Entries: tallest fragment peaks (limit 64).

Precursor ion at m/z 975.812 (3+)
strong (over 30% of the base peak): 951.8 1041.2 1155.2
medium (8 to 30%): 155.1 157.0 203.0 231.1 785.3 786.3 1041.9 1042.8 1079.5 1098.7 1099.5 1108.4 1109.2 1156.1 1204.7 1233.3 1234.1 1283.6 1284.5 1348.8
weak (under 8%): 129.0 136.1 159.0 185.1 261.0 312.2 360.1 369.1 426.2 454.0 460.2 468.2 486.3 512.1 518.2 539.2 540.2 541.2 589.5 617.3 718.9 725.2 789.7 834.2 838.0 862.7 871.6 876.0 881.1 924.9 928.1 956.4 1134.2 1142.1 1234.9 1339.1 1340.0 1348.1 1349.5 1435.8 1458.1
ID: VMETGVIDPEIQRYNTPGFSGCLSGVR, 0.90
Modified residues: none | Theoretical neutral mass: 2924.4161 Da | Explained intensity: 51% | Bonds covered: 10 of 26 | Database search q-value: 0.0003
Annotated peaks: 1079.5 [y11] | 871.6 [y16 2+] | 928.1 [y17 2+] | 1041.2 [y19 2+] | 1098.7 [y20 2+] | 1155.2 [y21 2+] | 1204.7 [y22 2+] | 1233.3 [y23 2+] | 1283.6 [y24 2+] | 1348.1 [y25 2+] | 231.1 [b2] | 360.1 [b3] | 518.2 [b5] | 157.0 [y1-H2O] | 203.0 [a2] | 1284.5 [a12] | 136.1 [imm. Y]

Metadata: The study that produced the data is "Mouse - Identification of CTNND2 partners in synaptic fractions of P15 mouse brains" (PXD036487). The sample is from Mus musculus. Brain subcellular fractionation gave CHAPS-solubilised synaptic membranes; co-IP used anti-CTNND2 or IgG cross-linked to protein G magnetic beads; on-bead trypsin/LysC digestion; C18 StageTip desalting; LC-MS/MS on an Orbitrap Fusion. Sample conditions: strain: Swiss; material: brain synaptic membrane fraction; time: postnatal day 15. Digest: trypsin. Run on Orbitrap Fusion, fragmented with HCD. Fragments were measured at unit resolution, so match them within 0.5 m/z.